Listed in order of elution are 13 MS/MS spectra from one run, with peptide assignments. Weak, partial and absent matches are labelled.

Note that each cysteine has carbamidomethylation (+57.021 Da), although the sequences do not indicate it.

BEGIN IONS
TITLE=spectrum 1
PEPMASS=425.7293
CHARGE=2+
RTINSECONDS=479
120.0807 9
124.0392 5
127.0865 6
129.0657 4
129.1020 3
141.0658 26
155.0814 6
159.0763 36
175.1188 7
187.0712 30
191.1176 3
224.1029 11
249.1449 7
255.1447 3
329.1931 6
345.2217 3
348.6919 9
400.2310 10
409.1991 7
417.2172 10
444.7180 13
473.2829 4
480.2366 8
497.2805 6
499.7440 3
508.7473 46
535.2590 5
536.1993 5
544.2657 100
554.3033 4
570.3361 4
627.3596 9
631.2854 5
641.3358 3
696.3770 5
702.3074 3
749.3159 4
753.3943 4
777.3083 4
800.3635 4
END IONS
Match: GPS(-18.01)GPQGIR
Estimated confidence: 90%
Labelled peaks: 127.0865 -> a2; 155.0814 -> b2; 175.1188 -> y1; 224.1029 -> b3; 345.2217 -> y3; 348.6919 -> y7++; 417.2172 -> precursor-NH3++; 473.2829 -> y4; 570.3361 -> y5; 627.3596 -> y6; 696.3770 -> y7

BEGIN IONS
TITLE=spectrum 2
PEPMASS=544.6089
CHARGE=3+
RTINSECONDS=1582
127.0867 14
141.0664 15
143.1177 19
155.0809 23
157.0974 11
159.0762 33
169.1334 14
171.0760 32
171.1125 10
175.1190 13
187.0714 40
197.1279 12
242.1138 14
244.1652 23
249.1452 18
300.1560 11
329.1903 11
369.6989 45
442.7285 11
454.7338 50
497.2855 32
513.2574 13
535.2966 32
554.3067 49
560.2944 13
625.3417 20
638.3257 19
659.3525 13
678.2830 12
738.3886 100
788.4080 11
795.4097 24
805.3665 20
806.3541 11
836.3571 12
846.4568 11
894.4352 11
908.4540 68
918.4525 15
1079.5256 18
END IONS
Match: GELGPVGNP(+15.99)GP(+15.99)AGPAGPR
Estimated confidence: 90%
Labelled peaks: 127.0867 -> GP-CO internal; 143.1177 -> LG-CO internal; 155.0809 -> GP internal; 157.0974 -> VG internal; 159.0762 -> a2; 169.1334 -> PV-CO internal; 171.0760 -> P(+15.99)G internal; 171.1125 -> LG internal; 175.1190 -> y1; 187.0714 -> b2; 197.1279 -> PV internal; 242.1138 -> GP(+15.99)A internal; 249.1452 -> y5++; 300.1560 -> b3; 329.1903 -> y3; 369.6989 -> y8++; 454.7338 -> y10++; 497.2855 -> y5; 554.3067 -> y6; 625.3417 -> y7; 638.3257 -> y14++; 738.3886 -> y8; 795.4097 -> y9; 894.4352 -> b10; 908.4540 -> y10; 1079.5256 -> y12

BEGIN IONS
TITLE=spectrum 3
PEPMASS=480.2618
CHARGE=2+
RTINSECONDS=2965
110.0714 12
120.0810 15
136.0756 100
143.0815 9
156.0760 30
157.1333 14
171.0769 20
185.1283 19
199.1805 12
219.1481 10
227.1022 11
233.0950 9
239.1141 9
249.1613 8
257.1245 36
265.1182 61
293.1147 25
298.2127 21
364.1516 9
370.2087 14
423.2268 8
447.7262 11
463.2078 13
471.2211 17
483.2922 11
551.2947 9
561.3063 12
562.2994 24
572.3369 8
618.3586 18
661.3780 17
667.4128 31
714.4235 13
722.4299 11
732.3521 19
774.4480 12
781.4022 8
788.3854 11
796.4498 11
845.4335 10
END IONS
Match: YEALLLTH
Estimated confidence: 99%
Labelled peaks: 110.0714 -> immonium H; 136.0756 -> immonium Y; 156.0760 -> y1; 157.1333 -> AL-CO internal; 185.1283 -> AL internal; 239.1141 -> y2-H2O; 257.1245 -> y2; 265.1182 -> a2; 293.1147 -> b2; 298.2127 -> ALL internal; 364.1516 -> b3; 370.2087 -> y3; 483.2922 -> y4; 667.4128 -> y6; 796.4498 -> y7

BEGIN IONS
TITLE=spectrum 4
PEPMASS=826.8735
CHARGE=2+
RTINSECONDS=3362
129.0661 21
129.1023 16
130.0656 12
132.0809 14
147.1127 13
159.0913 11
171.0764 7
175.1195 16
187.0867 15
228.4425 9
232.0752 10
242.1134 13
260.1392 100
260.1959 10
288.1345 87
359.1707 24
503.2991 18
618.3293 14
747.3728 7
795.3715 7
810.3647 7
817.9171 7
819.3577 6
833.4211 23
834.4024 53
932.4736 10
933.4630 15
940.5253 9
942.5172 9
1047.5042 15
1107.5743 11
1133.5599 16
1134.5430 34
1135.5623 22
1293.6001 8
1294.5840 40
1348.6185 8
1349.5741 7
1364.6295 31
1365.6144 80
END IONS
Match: TWACSNVSEN(+0.98)GWLK
Estimated confidence: 99%
Labelled peaks: 129.1023 -> y1-H2O; 147.1127 -> y1; 159.0913 -> immonium W; 232.0752 -> AC internal; 260.1392 -> a2; 260.1959 -> y2; 288.1345 -> b2; 359.1707 -> b3; 503.2991 -> y4; 618.3293 -> y5; 747.3728 -> y6; 819.3577 -> b7; 834.4024 -> y7; 933.4630 -> y8; 1047.5042 -> y9; 1134.5430 -> y10; 1294.5840 -> y11; 1365.6144 -> y12

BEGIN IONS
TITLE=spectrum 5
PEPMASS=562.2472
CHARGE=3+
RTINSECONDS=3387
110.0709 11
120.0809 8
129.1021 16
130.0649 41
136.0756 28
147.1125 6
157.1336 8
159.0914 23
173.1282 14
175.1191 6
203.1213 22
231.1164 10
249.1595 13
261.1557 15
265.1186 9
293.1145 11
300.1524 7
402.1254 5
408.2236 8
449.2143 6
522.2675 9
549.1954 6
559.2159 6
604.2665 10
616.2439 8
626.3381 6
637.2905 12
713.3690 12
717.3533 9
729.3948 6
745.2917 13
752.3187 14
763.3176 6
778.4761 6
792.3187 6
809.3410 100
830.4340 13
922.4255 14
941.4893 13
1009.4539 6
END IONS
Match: MVDGSWSIGDDNFNK
Estimated confidence: 99%
Labelled peaks: 120.0809 -> immonium F; 129.1021 -> y1-H2O; 147.1125 -> y1; 159.0914 -> immonium W; 203.1213 -> a2; 231.1164 -> b2; 261.1557 -> y2; 402.1254 -> GDDN internal; 408.2236 -> y3; 522.2675 -> y4; 637.2905 -> y5; 745.2917 -> b7-H2O; 752.3187 -> y6; 792.3187 -> y7-NH3; 809.3410 -> y7; 922.4255 -> y8; 1009.4539 -> y9

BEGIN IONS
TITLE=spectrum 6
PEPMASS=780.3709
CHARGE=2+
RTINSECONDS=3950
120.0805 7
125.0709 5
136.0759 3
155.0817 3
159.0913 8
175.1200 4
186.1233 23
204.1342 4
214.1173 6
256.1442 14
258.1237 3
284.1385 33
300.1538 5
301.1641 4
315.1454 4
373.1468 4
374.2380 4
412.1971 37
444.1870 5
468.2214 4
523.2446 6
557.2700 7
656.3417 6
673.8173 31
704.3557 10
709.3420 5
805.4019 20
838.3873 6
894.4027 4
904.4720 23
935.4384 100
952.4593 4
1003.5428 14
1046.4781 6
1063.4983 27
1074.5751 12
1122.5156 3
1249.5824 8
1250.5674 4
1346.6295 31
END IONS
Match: NVPWQPEFQMQR
Estimated confidence: 99%
Labelled peaks: 120.0805 -> immonium F; 159.0913 -> immonium W; 175.1200 -> y1; 186.1233 -> a2; 214.1173 -> b2; 256.1442 -> PW-CO internal; 284.1385 -> PW internal; 315.1454 -> WQ internal; 412.1971 -> PWQ internal; 468.2214 -> y7++; 523.2446 -> y8-H2O++; 673.8173 -> y10++; 704.3557 -> b6-H2O; 709.3420 -> y5; 838.3873 -> y6; 935.4384 -> y7; 1046.4781 -> y8-NH3; 1063.4983 -> y8; 1249.5824 -> y9; 1346.6295 -> y10

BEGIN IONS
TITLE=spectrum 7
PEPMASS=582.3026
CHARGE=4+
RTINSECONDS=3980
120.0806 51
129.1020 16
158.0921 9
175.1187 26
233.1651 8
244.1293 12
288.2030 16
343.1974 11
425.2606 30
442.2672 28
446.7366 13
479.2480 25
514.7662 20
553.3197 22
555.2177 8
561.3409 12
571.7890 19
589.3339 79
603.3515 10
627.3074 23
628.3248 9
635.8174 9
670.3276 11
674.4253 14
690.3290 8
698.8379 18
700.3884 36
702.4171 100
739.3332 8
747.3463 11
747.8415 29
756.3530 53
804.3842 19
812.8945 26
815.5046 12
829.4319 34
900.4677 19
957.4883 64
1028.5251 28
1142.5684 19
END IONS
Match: KDVVFLIDGS(-18.01)QNAGAEFQHIR
Estimated confidence: 90%
Labelled peaks: 120.0806 -> immonium F; 158.0921 -> y1-NH3; 175.1187 -> y1; 244.1293 -> b2; 288.2030 -> y2; 343.1974 -> b3; 425.2606 -> y3; 442.2672 -> b4; 479.2480 -> y8++; 514.7662 -> y9++; 553.3197 -> y4; 561.3409 -> a5; 571.7890 -> y10++; 589.3339 -> b5; 627.3074 -> y11-NH3++; 635.8174 -> y11++; 670.3276 -> y12++; 674.4253 -> a6; 690.3290 -> y13-NH3++; 698.8379 -> y13++; 700.3884 -> y5; 702.4171 -> b6; 747.3463 -> y14-H2O++; 747.8415 -> y14-NH3++; 756.3530 -> y14++; 804.3842 -> y15-NH3++; 812.8945 -> y15++; 815.5046 -> b7; 829.4319 -> y6; 900.4677 -> y7; 957.4883 -> y8; 1028.5251 -> y9; 1142.5684 -> y10

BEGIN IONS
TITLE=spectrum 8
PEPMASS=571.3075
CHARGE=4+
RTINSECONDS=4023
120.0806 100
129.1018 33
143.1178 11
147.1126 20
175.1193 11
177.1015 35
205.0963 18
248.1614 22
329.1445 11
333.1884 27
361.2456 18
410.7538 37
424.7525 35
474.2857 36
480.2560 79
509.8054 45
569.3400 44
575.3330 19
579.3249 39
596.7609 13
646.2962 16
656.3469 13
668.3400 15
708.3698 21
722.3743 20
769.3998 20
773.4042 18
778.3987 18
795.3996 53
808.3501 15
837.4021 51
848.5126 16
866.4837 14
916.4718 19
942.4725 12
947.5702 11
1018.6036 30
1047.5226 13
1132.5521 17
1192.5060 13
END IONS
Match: KQNVVPT(-18.01)VVAVGGDVDM(+15.99)DVLTK
Estimated confidence: 40%
Other candidates: another sequence or form - 60%
Labelled peaks: 120.0806 -> b2-H2O++; 129.1018 -> y1-H2O; 147.1126 -> y1; 177.1015 -> b3-H2O++; 248.1614 -> y2; 329.1445 -> VGGD internal; 361.2456 -> y3; 424.7525 -> b8++; 474.2857 -> b9++; 509.8054 -> b10++; 569.3400 -> b5; 575.3330 -> y5; 722.3743 -> y6; 773.4042 -> y7-CH4SO; 837.4021 -> y7; 947.5702 -> b9; 1018.6036 -> b10

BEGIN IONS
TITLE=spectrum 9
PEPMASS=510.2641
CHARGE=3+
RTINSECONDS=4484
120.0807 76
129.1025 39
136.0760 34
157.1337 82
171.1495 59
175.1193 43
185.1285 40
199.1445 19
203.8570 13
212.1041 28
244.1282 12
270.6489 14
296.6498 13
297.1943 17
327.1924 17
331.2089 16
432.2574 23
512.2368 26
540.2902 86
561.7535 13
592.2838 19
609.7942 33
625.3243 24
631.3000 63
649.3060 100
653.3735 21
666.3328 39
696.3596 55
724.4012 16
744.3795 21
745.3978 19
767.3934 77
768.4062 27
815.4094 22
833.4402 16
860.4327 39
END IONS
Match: ALT(-18.01)DELAALGCTGVR
Estimated confidence: 45%
Other candidates: ALTD(-18.01)ELAALGCTGVR - 25%; ALTDE(-18.01)LAALGCTGVR - 20%
Labelled peaks under the best match: 157.1337 -> a2; 175.1193 -> y1; 185.1285 -> b2; 296.6498 -> y5++; 331.2089 -> y3; 432.2574 -> y4; 512.2368 -> b5; 592.2838 -> y5; 625.3243 -> b6; 631.3000 -> y6-H2O; 649.3060 -> y6; 696.3596 -> b7; 744.3795 -> y7-H2O; 767.3934 -> b8; 815.4094 -> y8-H2O; 833.4402 -> y8

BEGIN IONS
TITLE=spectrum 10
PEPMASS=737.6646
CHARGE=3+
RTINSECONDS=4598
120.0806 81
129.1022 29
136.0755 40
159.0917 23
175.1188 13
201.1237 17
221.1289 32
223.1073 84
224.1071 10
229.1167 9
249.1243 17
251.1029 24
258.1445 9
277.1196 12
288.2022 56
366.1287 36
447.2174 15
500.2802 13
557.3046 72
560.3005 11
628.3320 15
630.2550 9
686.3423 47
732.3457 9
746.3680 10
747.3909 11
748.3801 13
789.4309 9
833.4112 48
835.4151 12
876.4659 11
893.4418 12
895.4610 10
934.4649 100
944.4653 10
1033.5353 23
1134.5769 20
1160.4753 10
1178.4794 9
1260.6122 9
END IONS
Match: SYDYTGDFQTVTFEGPDIR
Estimated confidence: 99%
Labelled peaks: 120.0806 -> immonium F; 136.0755 -> immonium Y; 175.1188 -> y1; 201.1237 -> TV internal; 221.1289 -> TF-CO internal; 223.1073 -> a2; 229.1167 -> DI internal; 249.1243 -> TF internal; 251.1029 -> b2; 277.1196 -> FE internal; 288.2022 -> y2; 366.1287 -> b3; 500.2802 -> y4; 557.3046 -> y5; 686.3423 -> y6; 833.4112 -> y7; 934.4649 -> y8; 1033.5353 -> y9; 1134.5769 -> y10; 1178.4794 -> b10

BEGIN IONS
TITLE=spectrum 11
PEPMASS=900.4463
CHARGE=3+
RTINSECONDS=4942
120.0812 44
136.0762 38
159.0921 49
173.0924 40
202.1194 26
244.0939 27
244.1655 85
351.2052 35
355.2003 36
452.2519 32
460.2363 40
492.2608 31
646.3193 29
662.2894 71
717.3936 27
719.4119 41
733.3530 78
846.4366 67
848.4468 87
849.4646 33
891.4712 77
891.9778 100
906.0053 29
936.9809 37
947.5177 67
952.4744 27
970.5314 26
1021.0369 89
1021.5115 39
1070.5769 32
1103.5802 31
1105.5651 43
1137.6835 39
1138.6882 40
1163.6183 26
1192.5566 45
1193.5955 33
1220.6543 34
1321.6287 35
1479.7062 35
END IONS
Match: PGPVTGPIEVSSVSAESCVLSWSEPK
Estimated confidence: 99%
Labelled peaks: 159.0921 -> immonium W; 244.1655 -> y2; 351.2052 -> b4; 355.2003 -> y3-H2O; 452.2519 -> b5; 460.2363 -> y4; 646.3193 -> y5; 719.4119 -> b8; 733.3530 -> y6; 846.4366 -> y7; 848.4468 -> b9; 947.5177 -> b10; 1103.5802 -> b12-H2O; 1192.5566 -> y10; 1220.6543 -> b13; 1321.6287 -> y11; 1479.7062 -> y13

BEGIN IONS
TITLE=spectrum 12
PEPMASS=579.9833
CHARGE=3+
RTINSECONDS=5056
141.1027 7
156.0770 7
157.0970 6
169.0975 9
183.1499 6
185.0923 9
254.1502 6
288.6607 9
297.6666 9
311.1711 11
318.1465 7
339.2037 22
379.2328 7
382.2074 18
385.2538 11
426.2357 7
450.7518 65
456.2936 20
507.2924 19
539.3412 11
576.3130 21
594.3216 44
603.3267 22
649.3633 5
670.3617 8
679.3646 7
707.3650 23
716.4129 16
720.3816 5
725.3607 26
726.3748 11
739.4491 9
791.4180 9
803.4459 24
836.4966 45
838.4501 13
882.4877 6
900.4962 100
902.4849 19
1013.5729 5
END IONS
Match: PAPLQSMLPSLM(+15.99)APLR
Estimated confidence: 99%
Labelled peaks: 141.1027 -> a2; 157.0970 -> PS-CO internal; 169.0975 -> b2; 185.0923 -> PS internal; 339.2037 -> PLQ internal; 379.2328 -> b4; 385.2538 -> y3; 426.2357 -> PLQS internal; 450.7518 -> y8++; 456.2936 -> y4; 507.2924 -> b5; 576.3130 -> b6-H2O; 594.3216 -> b6; 603.3267 -> y5; 670.3617 -> PLQSML internal; 707.3650 -> b7-H2O; 716.4129 -> y6; 725.3607 -> b7; 739.4491 -> y7-CH4SO; 803.4459 -> y7; 836.4966 -> y8-CH4SO; 838.4501 -> b8; 882.4877 -> y8-H2O; 900.4962 -> y8; 1013.5729 -> y9

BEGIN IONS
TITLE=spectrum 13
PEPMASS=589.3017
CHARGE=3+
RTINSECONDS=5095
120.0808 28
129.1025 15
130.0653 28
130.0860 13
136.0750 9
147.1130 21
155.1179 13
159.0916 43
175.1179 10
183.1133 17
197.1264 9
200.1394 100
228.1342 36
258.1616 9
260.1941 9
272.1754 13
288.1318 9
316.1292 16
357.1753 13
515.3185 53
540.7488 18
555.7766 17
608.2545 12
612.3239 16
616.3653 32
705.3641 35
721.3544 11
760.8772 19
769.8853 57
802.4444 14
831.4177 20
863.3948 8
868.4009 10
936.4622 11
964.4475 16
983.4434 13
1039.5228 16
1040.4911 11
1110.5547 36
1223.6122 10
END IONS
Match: no reliable match

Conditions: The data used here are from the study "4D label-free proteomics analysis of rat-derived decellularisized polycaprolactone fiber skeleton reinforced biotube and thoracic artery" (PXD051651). The sample derives from Rattus norvegicus. Proteins were subjected to digestion with trypsin. Instrument = Orbitrap Fusion; fragmentation = HCD.